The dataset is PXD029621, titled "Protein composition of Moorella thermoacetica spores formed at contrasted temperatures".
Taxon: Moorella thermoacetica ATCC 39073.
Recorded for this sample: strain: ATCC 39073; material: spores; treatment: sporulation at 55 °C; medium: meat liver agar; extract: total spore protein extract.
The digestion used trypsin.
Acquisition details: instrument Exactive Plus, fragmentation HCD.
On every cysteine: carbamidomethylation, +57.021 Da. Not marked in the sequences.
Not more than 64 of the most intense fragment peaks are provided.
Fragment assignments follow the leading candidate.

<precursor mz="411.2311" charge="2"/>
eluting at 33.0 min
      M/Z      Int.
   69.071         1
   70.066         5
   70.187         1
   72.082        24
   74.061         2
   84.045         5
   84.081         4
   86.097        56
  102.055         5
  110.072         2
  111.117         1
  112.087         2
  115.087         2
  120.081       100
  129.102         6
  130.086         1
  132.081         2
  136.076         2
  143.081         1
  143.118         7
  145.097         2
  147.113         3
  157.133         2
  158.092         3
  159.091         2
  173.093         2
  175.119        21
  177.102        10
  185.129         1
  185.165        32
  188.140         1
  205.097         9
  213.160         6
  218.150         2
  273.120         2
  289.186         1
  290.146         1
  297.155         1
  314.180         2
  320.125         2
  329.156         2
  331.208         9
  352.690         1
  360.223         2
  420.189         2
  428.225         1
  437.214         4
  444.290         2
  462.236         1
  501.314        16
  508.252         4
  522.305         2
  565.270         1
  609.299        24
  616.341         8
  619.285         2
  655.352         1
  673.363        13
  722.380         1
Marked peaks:
  120.081 imm. F
  86.097 imm. L/I
  185.165 a2
  609.299 y5
  72.082 imm. V
  175.119 y1
  213.160 b2
  437.214 y3
  508.252 y4
  158.092 y1-NH3
  173.093 internal TA
  74.061 imm. T
  273.120 y2-NH3
  112.087 imm. R-NH3
  420.189 y3-NH3
  145.097 internal TA-CO
  722.380 y6
  290.146 y2
  352.690 y6-H2O^2
Sequences that fit:
1) VITAFDR [near certain]
Modifications: none
Elemental formula: C37H60N10O11
Theoretical neutral mass: 820.4443 Da
Precursor error: +4.1 ppm
Matched intensity: 67%
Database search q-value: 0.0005
Neutral mass: 820.448 Da
Stretches of unproven order: none